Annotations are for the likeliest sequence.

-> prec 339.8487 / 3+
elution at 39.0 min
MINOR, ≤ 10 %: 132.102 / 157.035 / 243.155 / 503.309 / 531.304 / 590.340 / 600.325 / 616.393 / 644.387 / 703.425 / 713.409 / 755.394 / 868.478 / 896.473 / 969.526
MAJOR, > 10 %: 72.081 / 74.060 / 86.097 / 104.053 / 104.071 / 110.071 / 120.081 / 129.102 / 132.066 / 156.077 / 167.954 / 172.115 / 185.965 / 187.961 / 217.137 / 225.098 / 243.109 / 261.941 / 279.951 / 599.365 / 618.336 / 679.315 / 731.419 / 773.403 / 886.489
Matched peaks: 156.077 y1+ +H, 243.109 y2+ +S, 773.403 y7+, 886.489 y8+ +I, 225.098 y2-H2O+, 755.394 y7-H2O+, 868.478 y8-H2O+, 217.137 a2+, 86.097 immonium L/I, 104.053 immonium M, 110.071 immonium H, 120.081 immonium F
Call: MIFRGGLSH
Confidence in the match: high
Calculated monoisotopic mass: 1016.5226 Da
Matched intensity: 53%
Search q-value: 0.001
Protein's organism: Homo sapiens
Observed mass: 1016.524 Da

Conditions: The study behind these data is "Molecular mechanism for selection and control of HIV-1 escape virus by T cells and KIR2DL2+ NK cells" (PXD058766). The study covers Homo sapiens and Human immunodeficiency virus 1. Conditions of this sample: strain: CD4.221-C*12:02; material: B lymphoblastoid cells; treatment: HIV-1 NL4-3 PolV472A infection; genotype: virus Pol V472A mutant; time: 3 days post infection; extract: HLA class I peptides (W6/32 immunoprecipitation); fraction: odd fraction pool. Take into account that no protease digestion was applied to these peptides. Note that the instrument was Q Exactive HF.